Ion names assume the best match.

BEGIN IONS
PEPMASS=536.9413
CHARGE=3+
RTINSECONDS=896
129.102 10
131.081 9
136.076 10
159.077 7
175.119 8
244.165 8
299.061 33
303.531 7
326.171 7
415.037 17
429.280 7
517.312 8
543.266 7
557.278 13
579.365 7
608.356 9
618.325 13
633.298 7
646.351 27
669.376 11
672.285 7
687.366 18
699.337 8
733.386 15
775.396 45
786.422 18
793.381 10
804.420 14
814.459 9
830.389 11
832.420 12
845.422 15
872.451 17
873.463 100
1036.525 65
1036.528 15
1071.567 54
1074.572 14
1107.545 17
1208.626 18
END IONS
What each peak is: 244.165 y2 +PK; 429.280 y4 +KG; 687.366 y6 +EE; 786.422 y7 +V; 873.463 y8 +S; 1036.528 y9 +Y; 1208.626 y11 +TA; 159.077 b2 +SA; 129.102 y1-H2O; 131.081 a2; 136.076 immonium Y
Sequence: SAEITAYSVEEKGPK (0.99)
Modified residues: none | Chemical formula: C70H113N17O26 | Calculated mass: 1607.8043 Da | Matched intensity: 31% | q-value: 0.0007 | Precursor neutral mass: 1607.802 Da | Order taken from the database: S1-A2, E3-I4, T5-A6, K12-G13, P14-K15

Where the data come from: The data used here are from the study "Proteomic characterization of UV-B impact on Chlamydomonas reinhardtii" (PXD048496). Sample origin: Chlamydomonas reinhardtii. The study examines how UV-B exposure changes the proteome of the green alga Chlamydomonas reinhardtii, with attention to photoprotection and light-harvesting complex proteins. Cells were exposed to UV-B or kept under a UV-B-blocking filter, both under dim white light, for 16 h, in three biological replicates each. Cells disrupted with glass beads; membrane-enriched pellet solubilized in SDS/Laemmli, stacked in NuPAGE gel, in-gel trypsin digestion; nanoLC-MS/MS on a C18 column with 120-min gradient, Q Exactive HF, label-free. Proteins were subjected to digestion with trypsin. Instrument: Q Exactive HF.